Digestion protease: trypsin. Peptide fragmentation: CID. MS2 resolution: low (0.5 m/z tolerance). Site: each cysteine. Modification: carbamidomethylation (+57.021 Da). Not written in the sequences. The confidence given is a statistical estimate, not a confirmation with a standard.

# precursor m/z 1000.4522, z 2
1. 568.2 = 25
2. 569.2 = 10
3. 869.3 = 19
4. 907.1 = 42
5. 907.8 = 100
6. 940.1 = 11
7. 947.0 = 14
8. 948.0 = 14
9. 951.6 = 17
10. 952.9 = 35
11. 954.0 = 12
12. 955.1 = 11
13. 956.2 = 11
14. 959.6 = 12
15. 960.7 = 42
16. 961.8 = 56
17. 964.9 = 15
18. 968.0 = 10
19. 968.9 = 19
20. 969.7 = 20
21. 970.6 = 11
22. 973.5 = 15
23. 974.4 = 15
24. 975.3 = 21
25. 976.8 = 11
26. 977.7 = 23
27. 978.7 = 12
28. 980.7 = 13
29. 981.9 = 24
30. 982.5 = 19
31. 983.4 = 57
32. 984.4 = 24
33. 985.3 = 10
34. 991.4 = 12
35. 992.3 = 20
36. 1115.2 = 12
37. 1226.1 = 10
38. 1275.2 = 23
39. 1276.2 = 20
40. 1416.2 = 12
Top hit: VLEATM[+15.9949]ICIDNSEWM[+15.9949]R
P(correct): 60%
Precursor neutral mass: 1998.890 Da
Fragment ions: prec-H2O++ 991.4